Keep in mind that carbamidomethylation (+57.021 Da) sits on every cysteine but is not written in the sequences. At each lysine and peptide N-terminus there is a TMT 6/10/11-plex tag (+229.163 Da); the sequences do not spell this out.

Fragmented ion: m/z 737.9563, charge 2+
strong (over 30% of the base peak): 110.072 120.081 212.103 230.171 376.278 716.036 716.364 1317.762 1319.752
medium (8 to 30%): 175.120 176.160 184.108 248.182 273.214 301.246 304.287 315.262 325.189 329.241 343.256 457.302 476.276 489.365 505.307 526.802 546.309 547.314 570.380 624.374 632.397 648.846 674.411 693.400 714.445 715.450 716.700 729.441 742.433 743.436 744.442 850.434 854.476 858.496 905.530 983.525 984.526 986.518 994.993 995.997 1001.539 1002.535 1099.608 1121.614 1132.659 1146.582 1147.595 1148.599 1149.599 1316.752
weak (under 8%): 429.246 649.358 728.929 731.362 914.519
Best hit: LNLSSNQLK, probability 99%
Molecular formula: C59[13C]8H117N15[15N]2O19 | Precursor error: +4.0 ppm | Cleavages seen: 7 of 8 | Protein match: Leucine rich repeat containing 40 (Lrrc40, A0A8I6GL58) | Taxon: Rattus norvegicus | Order not shown by the fragments: none
Ion assignments: 230.171 is whole tag; 315.262 is a1; 343.256 is b1; 376.278 is y1; 457.302 is b2; 489.365 is y2; 570.380 is b3; 714.445 is y4-NH3; 729.441 is prec-NH3++; 744.442 is b5; 858.496 is b6; 905.530 is y6; 1132.659 is y8

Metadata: This one is from Rattus norvegicus. Conditions of this sample: material: adenohypophysis; multiplexed conditions: negative control and GnRH (gonadorelin) treated. The proteins had been digested by trypsin. MS/MS on Q Exactive HF, fragmentation by HCD.